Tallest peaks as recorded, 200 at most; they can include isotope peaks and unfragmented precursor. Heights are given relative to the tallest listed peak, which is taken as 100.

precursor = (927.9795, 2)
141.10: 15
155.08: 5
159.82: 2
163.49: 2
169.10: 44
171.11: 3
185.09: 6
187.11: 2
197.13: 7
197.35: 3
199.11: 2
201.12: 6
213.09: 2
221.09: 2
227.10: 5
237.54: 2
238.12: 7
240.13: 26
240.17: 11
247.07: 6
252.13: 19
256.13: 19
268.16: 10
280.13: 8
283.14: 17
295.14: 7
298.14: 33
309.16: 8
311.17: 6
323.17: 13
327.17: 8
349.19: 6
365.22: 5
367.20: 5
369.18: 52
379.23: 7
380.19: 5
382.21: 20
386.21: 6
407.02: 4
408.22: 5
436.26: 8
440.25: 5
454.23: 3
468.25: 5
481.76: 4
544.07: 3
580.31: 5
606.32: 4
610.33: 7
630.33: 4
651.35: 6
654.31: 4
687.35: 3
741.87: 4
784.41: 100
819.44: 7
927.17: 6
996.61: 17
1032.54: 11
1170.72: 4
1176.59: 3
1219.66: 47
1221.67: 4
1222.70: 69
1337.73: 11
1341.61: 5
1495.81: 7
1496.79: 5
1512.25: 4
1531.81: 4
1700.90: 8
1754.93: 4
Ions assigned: 996.61 (y9); 1222.70 (y11 +PE); 1337.73 (y12 +D); 1495.81 (y14 +SA); 247.07 (b2 +MD)
Candidate peptides:
#1 MDISADPEPVNALLEIK	90%
Molecular formula: C81H135N19O28S; Calculated mass: 1853.9445 Da; Error: -0.0 ppm; Intensity explained: 14%; Backbone bonds with an ion: 5 of 16; Protein: E3 ubiquitin-protein ligase DZIP3 (Dzip3, Q7TPV2); Position in protein: 40-56; Organism: Mus musculus; Residues whose order the peaks leave open: M1-D2, S4-A5, P7-E8, P9-K17

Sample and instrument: The material is from Mus musculus. The study identifies RNA sequence elements in mouse 3′ UTRs that direct transcripts to neurites, using a massively parallel reporter assay in neuronal cell lines. Proteins binding the identified localization elements were found by pull-down with desthiobiotinylated RNA probes from lysates of differentiated CAD or N2a cells, followed by LC-MS/MS. Experimental condition: material: RNA pull-down eluate from differentiated neuronal cell lysate; extract: desthiobiotinylated RNA affinity purification. The digesting enzyme was trypsin. Measurements were performed with Q Exactive HF as the instrument. Peaks come from MaxQuant's processed lists, in which most multiply charged fragments are given as 1+.